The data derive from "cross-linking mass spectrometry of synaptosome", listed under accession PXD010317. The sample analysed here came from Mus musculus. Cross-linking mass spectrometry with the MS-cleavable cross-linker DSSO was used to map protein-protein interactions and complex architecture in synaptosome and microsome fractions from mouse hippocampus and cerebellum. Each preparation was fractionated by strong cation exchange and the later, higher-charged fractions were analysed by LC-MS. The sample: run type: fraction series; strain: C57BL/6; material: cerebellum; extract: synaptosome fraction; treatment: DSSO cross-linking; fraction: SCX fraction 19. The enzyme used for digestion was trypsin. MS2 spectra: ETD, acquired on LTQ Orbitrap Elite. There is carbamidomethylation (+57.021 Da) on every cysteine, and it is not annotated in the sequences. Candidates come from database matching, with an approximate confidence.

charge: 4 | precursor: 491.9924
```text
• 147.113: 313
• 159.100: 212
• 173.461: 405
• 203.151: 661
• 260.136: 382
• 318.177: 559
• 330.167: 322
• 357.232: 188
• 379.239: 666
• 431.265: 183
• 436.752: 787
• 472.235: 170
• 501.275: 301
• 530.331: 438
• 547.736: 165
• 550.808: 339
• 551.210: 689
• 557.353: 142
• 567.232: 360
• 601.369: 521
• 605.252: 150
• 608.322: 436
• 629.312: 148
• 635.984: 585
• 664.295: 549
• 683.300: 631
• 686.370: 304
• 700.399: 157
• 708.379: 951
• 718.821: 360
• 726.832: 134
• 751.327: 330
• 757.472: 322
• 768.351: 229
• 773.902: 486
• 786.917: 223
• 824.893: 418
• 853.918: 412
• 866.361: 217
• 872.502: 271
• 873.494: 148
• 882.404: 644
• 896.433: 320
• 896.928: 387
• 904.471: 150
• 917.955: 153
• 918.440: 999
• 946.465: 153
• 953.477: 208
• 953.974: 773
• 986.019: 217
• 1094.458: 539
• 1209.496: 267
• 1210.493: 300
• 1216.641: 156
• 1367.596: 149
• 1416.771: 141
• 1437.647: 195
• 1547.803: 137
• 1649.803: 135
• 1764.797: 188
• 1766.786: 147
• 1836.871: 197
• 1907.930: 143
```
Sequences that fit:
  KGDIVARDEVDSLMCEK (99%)
PTMs: only the fixed ones
Formula: C80H137N23O30S2
Calculated mass: 1963.9343 Da
Precursor error: +3.1 ppm
Share of listed intensity explained: 69%
Backbone bonds with an ion: 15 of 16
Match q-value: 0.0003
Protein: Serine/threonine-protein kinase N2 (Pkn2, Q8BWW9)
Species: Mus musculus
Precursor neutral mass: 1963.940 Da
Order taken from the database: K1-G2
Peak assignments:
y1: 147.11
c2: 203.15
z2: 260.14
c3: 318.18
c7++: 379.24
c4: 431.27
c8++: 436.75
c9++: 501.28
c5: 530.33
z9++: 547.74
c10++: 550.81
z4: 551.21
y4: 567.23
c6: 601.37
z10++: 605.25
c11++: 608.32
z5: 664.30
z11++: 683.30
c13++: 708.38
z12++: 718.82
z6: 751.33
c7: 757.47
z13++: 768.35
c14++: 773.90
z14++: 824.89
c15++: 853.92
z7: 866.36
c8: 872.50
z15++: 882.40
c16++: 918.44
z9: 1094.46
z10: 1209.50
z10+H: 1210.49
z12+H: 1437.65
z14+H: 1649.80